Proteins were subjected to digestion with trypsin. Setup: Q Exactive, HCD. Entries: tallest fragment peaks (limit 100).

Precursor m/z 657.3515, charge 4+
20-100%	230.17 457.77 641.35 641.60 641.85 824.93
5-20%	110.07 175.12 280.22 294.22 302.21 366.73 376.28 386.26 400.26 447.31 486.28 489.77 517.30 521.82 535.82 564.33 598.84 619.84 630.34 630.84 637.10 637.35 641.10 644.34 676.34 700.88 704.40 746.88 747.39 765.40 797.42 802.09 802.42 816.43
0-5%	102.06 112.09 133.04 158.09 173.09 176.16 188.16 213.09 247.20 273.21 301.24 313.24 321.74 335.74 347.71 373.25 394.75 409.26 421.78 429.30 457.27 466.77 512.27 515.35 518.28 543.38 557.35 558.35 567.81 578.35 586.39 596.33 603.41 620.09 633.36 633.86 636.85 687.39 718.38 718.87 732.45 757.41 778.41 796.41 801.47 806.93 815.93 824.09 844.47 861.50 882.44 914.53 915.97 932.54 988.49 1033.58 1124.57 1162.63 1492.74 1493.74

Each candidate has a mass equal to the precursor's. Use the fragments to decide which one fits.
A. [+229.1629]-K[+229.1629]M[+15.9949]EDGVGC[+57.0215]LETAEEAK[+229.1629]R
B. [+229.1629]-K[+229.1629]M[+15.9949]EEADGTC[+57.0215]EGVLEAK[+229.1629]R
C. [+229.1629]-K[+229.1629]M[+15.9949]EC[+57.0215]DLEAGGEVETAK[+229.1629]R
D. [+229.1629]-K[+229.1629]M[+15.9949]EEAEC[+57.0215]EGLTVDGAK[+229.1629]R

Result: A, [+229.1629]-K[+229.1629]M[+15.9949]EDGVGC[+57.0215]LETAEEAK[+229.1629]R. The b and y ions that match come to 22 for A, 7 for B, 7 for C and 5 for D.

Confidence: 0.99
What each peak is: 175.12 (y1), 603.41 (y3), 302.21 (y3++), 732.45 (y4), 366.73 (y4++), 861.50 (y5), 932.54 (y6), 466.77 (y6++), 1033.58 (y7), 517.30 (y7++), 1162.63 (y8), 718.38 (y10++), 746.88 (y11++), 796.41 (y12++), 824.93 (y13++), 882.44 (y14++), 294.22 (b1++), 489.77 (b4++), 518.28 (b5++), 567.81 (b6++), 596.33 (b7++), 676.34 (b8++), 158.09 (y1-NH3), 515.35 (y2-NH3), 586.39 (y3-NH3), 844.47 (y5-NH3), 914.53 (y6-H2O), 457.77 (y6-H2O++), 815.93 (y13-H2O++), 641.35 (p-CH4SO++++), 558.35 (internal EAK[+229.1629]), 687.39 (internal EEAK[+229.1629]), 102.06 (imm(E)), 112.09 (imm(R-NH3)), 133.04 (imm(C(cam))), 230.17 (intact tag), 641.60 (p-CH4SO++++ 13C), 641.85 (p-CH4SO++++ 13C2), 718.87 (y10++ 13C), 747.39 (y11++ 13C), 816.43 (y13-H2O++ 13C)